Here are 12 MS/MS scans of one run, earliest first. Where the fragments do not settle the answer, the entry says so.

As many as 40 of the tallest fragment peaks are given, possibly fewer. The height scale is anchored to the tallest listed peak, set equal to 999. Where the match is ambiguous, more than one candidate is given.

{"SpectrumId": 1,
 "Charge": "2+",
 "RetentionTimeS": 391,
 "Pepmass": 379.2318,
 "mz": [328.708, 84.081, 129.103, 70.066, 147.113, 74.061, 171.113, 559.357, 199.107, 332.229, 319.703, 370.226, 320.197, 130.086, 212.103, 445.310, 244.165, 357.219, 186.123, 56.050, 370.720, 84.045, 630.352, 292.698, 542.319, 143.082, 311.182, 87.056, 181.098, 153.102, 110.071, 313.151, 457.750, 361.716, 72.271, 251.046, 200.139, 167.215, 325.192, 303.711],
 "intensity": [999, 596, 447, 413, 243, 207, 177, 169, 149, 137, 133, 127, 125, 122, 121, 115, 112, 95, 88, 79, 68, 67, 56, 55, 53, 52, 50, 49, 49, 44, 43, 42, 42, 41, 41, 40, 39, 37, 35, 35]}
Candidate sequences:
- TPNLGKK - moderate
Precursor neutral mass: 756.449 Da
Peaks accounted for: 328.708 y6^2, 84.081 immonium K-NH3, 129.103 y1-H2O, 70.066 immonium P, 147.113 y1, 74.061 a1, 171.113 a2, 559.357 y5, 199.107 b2, 332.229 y3, 370.226 parent-H2O^2, 320.197 y6-NH3^2, 130.086 y1-NH3, 212.103 internal-PN, 445.310 y4, 186.123 internal-GK, 370.720 parent-NH3^2, 87.056 immonium N, 181.098 b2-H2O, 313.151 b3

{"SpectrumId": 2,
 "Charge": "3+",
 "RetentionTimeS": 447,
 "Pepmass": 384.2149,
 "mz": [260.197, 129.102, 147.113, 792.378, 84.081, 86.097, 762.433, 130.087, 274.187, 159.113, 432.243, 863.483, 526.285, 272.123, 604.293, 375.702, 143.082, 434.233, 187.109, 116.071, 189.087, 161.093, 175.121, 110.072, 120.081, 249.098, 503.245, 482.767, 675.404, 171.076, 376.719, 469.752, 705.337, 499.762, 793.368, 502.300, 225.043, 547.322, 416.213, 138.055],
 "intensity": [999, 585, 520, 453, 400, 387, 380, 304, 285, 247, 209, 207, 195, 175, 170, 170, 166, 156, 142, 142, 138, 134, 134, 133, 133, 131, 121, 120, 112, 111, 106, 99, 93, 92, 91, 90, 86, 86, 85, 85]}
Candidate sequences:
- VSTTSTKADIK - very high
Modifications: none; Bonds covered: 7 of 10; Precursor neutral mass: 1149.623 Da
Peaks accounted for: 260.197 y2, 129.102 y1-H2O, 147.113 y1, 84.081 immonium K-NH3, 86.097 immonium L/I, 762.433 y7, 130.087 y1-NH3, 159.113 a2, 432.243 y8^2, 863.483 y8, 526.285 y10^2, 187.109 b2, 189.087 internal-ST, 161.093 internal-ST-CO, 482.767 y9^2, 675.404 y6, 171.076 internal-ST-H2O, 416.213 internal-TKAD

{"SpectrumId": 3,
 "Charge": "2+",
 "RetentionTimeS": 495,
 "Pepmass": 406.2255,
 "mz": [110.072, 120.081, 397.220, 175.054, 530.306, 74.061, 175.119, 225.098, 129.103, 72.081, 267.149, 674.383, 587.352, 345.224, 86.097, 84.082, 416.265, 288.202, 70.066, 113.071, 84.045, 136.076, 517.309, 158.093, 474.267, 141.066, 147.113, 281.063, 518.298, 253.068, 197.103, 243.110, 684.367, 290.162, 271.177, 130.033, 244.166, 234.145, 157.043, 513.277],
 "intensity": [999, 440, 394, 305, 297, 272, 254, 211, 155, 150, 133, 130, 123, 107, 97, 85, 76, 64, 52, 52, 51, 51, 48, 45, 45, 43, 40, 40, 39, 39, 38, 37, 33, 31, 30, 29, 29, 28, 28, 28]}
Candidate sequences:
- HSEIGLR - high
Modifications: none; Bonds covered: 5 of 6; Precursor neutral mass: 810.436 Da
Peaks accounted for: 110.072 immonium H, 397.220 parent-H2O^2, 175.119 y1, 225.098 b2, 674.383 y6, 587.352 y5, 345.224 y3, 86.097 immonium L/I, 288.202 y2, 84.045 immonium E-H2O, 158.093 y1-NH3, 197.103 a2, 271.177 y2-NH3

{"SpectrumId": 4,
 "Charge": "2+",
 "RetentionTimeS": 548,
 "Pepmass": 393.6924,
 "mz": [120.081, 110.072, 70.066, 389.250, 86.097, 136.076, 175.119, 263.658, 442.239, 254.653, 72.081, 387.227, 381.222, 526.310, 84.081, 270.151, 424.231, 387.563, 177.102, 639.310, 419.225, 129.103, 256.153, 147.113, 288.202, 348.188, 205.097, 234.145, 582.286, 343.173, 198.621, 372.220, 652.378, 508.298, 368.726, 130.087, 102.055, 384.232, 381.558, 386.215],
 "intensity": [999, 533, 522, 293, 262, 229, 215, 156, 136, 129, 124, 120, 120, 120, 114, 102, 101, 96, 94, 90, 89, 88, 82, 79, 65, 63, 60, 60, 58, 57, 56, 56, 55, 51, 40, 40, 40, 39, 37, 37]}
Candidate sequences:
- FGYANSK - high
Modifications: none; Bonds covered: 6 of 6; Precursor neutral mass: 785.370 Da
Peaks accounted for: 120.081 immonium F, 136.076 immonium Y, 84.081 immonium K-NH3, 177.102 a2, 639.310 y6, 419.225 y4, 129.103 y1-H2O, 147.113 y1, 348.188 y3, 205.097 b2, 234.145 y2, 582.286 y5, 130.087 y1-NH3
Further peaks fit a co-eluting peptide: EGRVPLHTLR, 3+, precursor 393.23. Ions: 175.119 y1, 288.202 y2, 343.173 b3, 389.250 y3, 442.239 b4, 526.310 y4, 652.378 b6

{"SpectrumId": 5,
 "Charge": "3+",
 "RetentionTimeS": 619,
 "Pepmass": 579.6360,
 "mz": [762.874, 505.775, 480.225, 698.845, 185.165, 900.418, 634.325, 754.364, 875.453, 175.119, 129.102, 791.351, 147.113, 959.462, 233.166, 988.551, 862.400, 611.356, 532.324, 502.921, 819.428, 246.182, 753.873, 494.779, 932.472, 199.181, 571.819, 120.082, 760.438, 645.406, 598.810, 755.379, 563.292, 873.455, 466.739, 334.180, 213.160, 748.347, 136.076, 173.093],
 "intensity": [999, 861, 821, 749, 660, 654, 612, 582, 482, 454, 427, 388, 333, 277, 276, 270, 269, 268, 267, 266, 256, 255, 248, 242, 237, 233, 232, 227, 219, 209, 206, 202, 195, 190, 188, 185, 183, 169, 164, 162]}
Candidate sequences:
- VLQEAADERNPPIER - very high
Modifications: none; Bonds covered: 9 of 14; Precursor neutral mass: 1735.886 Da
Peaks accounted for: 762.874 y13^2, 505.775 y8^2, 698.845 y12^2, 185.165 a2, 634.325 y11^2, 754.364 y13-NH3^2, 175.119 y1, 611.356 y5, 819.428 y14^2, 753.873 y13-H2O^2, 598.810 y10^2, 563.292 y9^2, 213.160 b2

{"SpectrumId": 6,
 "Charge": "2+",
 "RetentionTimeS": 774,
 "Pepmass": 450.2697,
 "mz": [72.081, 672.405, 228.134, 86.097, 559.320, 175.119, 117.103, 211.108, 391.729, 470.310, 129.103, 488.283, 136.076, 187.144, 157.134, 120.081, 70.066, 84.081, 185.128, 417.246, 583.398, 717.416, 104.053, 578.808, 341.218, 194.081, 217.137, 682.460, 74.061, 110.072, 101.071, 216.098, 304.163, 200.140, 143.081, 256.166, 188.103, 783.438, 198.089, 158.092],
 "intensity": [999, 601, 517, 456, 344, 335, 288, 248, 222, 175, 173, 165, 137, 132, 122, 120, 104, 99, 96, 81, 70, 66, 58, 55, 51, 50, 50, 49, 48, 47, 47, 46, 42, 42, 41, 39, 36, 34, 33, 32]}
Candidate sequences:
- VQLAALER - high
Modifications: none; Bonds covered: 6 of 7; Precursor neutral mass: 898.525 Da
Peaks accounted for: 72.081 immonium V, 672.405 y6, 228.134 b2, 86.097 immonium L/I, 559.320 y5, 175.119 y1, 211.108 b2-NH3, 391.729 y7-H2O^2, 488.283 y4, 157.134 internal-LA-CO, 185.128 internal-LA, 417.246 y3, 341.218 b3, 101.071 immonium Q, 304.163 y2, 200.140 a2, 143.081 internal-AA, 256.166 internal-LAA, 783.438 y7-NH3, 158.092 y1-NH3

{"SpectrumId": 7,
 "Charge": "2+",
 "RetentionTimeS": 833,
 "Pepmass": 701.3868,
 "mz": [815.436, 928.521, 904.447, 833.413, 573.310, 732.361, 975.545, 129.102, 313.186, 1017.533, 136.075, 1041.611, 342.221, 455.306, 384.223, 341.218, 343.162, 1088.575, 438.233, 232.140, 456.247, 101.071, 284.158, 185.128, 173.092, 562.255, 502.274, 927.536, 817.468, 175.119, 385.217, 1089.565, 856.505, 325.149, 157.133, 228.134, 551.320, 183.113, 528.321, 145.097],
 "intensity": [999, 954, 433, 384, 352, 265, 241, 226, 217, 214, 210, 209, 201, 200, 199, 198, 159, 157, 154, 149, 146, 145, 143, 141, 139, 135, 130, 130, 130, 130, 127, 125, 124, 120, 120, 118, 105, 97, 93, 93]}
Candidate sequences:
- STATLLIEAQQAR - high
Modifications: none; Bonds covered: 6 of 12; Precursor neutral mass: 1400.759 Da
Peaks accounted for: 815.436 y7, 928.521 y8, 573.310 y5, 1041.611 y9, 343.162 b4-H2O, 456.247 b5-H2O, 101.071 immonium Q, 502.274 y4, 175.119 y1

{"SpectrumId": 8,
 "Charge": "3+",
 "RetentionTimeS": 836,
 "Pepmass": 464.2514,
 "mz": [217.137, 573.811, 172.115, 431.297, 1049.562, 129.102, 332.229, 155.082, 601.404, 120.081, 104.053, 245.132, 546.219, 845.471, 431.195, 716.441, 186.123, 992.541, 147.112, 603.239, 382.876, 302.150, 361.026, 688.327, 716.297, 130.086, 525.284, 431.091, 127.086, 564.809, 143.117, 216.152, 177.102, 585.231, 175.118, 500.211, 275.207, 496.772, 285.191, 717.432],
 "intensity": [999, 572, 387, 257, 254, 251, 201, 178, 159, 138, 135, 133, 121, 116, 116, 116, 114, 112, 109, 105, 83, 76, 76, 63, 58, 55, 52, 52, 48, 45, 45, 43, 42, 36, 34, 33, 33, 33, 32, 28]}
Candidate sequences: unknown
Precursor neutral mass: 1389.732 Da

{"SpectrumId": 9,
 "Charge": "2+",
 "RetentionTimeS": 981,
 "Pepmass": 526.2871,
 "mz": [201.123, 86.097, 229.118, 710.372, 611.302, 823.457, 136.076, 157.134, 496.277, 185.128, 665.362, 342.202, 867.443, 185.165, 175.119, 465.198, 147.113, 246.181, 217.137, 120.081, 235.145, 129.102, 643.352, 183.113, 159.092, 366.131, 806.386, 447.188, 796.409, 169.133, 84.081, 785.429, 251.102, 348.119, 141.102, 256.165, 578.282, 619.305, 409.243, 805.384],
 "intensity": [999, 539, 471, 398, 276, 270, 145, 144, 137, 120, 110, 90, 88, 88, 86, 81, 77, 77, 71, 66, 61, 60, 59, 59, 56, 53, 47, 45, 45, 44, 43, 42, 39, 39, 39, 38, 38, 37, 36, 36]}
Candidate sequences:
- DLLVDSYVK - very high
Modifications: none; Bonds covered: 7 of 8; Precursor neutral mass: 1050.560 Da
Peaks accounted for: 201.123 a2, 86.097 immonium L/I, 229.118 b2, 710.372 y6, 611.302 y5, 823.457 y7, 136.076 immonium Y, 496.277 y4, 342.202 b3, 465.198 internal-VDSY, 147.113 y1, 246.181 y2, 129.102 y1-H2O, 366.131 internal-DSY, 806.386 b7, 84.081 immonium K-NH3, 251.102 internal-SY, 348.119 internal-DSY-H2O, 409.243 y3

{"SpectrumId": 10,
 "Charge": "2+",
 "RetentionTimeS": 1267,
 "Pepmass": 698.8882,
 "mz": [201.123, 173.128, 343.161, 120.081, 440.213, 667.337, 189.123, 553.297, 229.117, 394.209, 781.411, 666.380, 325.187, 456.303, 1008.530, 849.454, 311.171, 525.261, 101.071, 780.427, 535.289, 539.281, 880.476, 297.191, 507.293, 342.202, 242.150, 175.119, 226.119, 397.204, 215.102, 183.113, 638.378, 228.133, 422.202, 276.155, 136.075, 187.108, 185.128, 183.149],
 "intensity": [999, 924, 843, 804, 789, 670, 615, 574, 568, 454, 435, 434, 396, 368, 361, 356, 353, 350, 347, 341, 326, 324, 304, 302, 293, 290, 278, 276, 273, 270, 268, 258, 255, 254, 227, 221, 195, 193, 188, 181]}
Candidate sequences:
- LDLPAGVDVQISLG - very high
Modifications: none; Bonds covered: 8 of 13; Precursor neutral mass: 1395.762 Da
Peaks accounted for: 201.123 a2, 343.161 internal-DVQ, 440.213 internal-PAGVD, 189.123 y2, 229.117 b2, 781.411 b8, 666.380 b7, 325.187 internal-PAGV, 1008.530 b10, 101.071 immonium Q, 539.281 internal-PAGVDV, 880.476 b9, 342.202 b3, 226.119 internal-PAG, 228.133 internal-AGV, 276.155 y3

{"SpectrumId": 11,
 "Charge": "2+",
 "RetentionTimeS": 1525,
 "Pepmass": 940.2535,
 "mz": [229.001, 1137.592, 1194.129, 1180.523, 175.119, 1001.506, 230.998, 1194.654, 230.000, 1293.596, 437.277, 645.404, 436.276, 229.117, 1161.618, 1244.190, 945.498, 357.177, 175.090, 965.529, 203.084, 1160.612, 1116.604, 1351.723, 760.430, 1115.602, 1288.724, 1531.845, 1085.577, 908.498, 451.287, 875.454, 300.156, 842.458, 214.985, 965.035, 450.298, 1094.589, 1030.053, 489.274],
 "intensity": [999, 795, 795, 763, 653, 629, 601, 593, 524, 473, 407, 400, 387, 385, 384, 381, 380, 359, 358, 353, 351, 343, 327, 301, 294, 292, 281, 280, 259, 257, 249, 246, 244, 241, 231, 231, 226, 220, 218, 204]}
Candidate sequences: no confident match
Precursor neutral mass: 1878.492 Da

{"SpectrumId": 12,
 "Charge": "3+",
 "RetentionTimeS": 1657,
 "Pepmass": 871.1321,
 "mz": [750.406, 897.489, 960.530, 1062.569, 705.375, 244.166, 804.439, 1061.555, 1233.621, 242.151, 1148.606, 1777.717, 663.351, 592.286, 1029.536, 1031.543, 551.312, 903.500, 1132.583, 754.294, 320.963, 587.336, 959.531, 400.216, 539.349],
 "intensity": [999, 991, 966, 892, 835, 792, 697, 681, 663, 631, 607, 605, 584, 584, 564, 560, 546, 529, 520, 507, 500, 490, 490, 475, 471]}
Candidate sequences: unidentified
Precursor neutral mass: 2610.374 Da

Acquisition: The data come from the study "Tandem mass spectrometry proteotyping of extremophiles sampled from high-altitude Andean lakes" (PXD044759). Cells grown in liquid culture; proteins loaded on SP3 beads, reduced, alkylated and trypsin-digested; peptides analysed by shotgun LC-MS/MS on a Q Exactive HF. Recorded for this sample: organism: unclassified Chromatiaceae bacterium; strain: isolate SS13; material: cells. Proteins were digested with trypsin. Analysis was carried out on Q Exactive HF.